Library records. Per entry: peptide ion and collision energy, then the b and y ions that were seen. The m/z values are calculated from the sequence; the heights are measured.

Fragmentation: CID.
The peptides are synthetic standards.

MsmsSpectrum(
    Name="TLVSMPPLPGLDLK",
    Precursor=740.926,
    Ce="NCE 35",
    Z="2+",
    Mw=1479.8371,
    mz_array=[314.207, 401.239, 475.289, 532.280, 540.810, 633.860, 642.382, 839.470, 852.519, 949.572, 1080.612, 1167.644, 1221.655, 1266.713],
    intensity_array=[2, 2, 4, 15, 1, 6, 11, 7, 2, 100, 3, 8, 1, 2],
    annotation=["b3", "b4", "y9++", "b5", "y10++", "y12++", "y6", "b8", "y8", "y9", "y10", "y11", "b12", "y12"]
)

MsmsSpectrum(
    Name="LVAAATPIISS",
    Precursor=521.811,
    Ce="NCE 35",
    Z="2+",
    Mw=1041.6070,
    mz_array=[193.082, 213.160, 284.197, 306.166, 355.234, 419.250, 426.271, 516.303, 527.319, 617.350, 624.372, 688.388, 737.456, 759.425, 830.462, 850.540, 937.572],
    intensity_array=[10, 7, 3, 8, 5, 1, 66, 9, 14, 100, 1, 5, 12, 4, 11, 35, 10],
    annotation=["y2", "b2", "b3", "y3", "b4", "y4", "b5", "y5", "b6", "y6", "b7", "y7", "b8", "y8", "y9", "b9", "b10"]
)

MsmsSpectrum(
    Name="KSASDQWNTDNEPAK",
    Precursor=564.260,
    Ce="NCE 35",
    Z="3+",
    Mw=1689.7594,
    mz_array=[287.171, 315.203, 374.203, 387.685, 402.188, 444.245, 459.209, 489.230, 509.733, 537.746, 558.288, 601.775, 617.289, 624.268, 673.315, 688.789, 737.316, 738.323, 772.834, 774.363, 781.840, 803.368, 888.406, 917.411],
    intensity_array=[4, 38, 4, 46, 42, 27, 35, 19, 54, 27, 100, 8, 81, 8, 58, 38, 4, 4, 77, 81, 4, 54, 35, 23],
    annotation=["b3", "y3", "b4", "y7++", "b7++", "y4", "b8++", "b5", "b9++", "y9++", "y5", "y10++", "b6", "b11++", "y6", "b12++", "b13++", "y13++", "b14++", "y7", "y14++", "b7", "y8", "b8"]
)

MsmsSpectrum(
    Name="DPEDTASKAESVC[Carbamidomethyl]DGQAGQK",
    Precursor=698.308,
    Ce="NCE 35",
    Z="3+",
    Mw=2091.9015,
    mz_array=[213.087, 275.171, 332.193, 342.130, 403.230, 422.688, 432.187, 457.157, 458.206, 481.722, 522.728, 525.238, 531.289, 558.204, 566.244, 588.310, 589.759, 615.778, 625.278, 629.241, 689.325, 703.337, 716.273, 732.841, 753.307, 768.360, 781.817, 818.883, 844.368, 845.847, 863.368, 876.397, 881.365, 909.876, 915.405, 940.918, 962.436, 973.905, 1044.448, 1049.468, 1131.480, 1178.511, 1230.548, 1249.548],
    intensity_array=[3, 2, 13, 14, 15, 1, 31, 15, 6, 13, 17, 11, 3, 18, 19, 41, 14, 27, 4, 18, 16, 11, 6, 34, 21, 39, 1, 43, 5, 10, 100, 63, 15, 2, 5, 26, 10, 15, 17, 14, 13, 2, 16, 2],
    annotation=["b2", "y2", "y3", "b3", "y4", "b8++", "y8++", "b4", "b9++", "y9++", "b10++", "y10++", "y5", "b5", "b11++", "y6", "y11++", "b12++", "y12++", "b6", "y13++", "y7", "b7", "y14++", "b14++", "y15++", "b15++", "y16++", "b8", "b16++", "y8", "y17++", "b17++", "b18++", "b9", "y18++", "y9", "b19++", "b10", "y10", "b11", "y11", "b12", "y12"]
)

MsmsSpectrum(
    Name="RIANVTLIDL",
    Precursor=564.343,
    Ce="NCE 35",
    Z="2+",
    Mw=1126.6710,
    mz_array=[247.129, 328.198, 341.230, 360.213, 384.740, 441.282, 455.272, 473.297, 498.795, 554.341, 574.345, 655.389, 673.413, 768.473, 787.456, 881.557, 996.584],
    intensity_array=[52, 1, 2, 20, 23, 78, 4, 6, 91, 26, 7, 12, 2, 60, 1, 100, 15],
    annotation=["y2", "b6++", "b3", "y3", "b7++", "b8++", "b4", "y4", "b9++", "b5", "y5", "b6", "y6", "b7", "y7", "b8", "b9"]
)

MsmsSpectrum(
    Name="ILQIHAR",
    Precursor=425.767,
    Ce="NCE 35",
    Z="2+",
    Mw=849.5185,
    mz_array=[175.119, 227.175, 246.156, 248.653, 312.682, 355.234, 369.224, 383.215, 468.318, 496.299, 605.377, 624.358, 676.414, 737.442],
    intensity_array=[6, 24, 11, 2, 31, 26, 36, 34, 5, 47, 9, 100, 5, 6],
    annotation=["y1", "b2", "y2", "y4++", "y5++", "b3", "y6++", "y3", "b4", "y4", "b5", "y5", "b6", "y6"]
)